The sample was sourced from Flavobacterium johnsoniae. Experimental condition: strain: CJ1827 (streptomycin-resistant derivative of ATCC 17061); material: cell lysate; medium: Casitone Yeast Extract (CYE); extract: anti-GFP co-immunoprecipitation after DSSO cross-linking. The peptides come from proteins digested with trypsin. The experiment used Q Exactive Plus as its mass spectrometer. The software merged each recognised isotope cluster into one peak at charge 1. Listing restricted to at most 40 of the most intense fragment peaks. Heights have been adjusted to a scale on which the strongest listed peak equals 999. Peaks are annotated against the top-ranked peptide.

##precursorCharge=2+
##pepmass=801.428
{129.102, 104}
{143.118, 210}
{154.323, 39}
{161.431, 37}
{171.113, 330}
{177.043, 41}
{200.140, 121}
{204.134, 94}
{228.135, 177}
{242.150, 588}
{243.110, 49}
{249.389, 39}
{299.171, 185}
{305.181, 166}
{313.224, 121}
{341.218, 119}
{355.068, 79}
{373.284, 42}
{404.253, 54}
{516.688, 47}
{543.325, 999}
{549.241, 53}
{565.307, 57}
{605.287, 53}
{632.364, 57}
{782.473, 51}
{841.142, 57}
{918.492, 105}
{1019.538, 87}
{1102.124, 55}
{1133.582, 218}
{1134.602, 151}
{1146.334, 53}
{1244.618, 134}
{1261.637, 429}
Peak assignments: -
Proposed peptide: unassigned
Observed mass: 1600.841 Da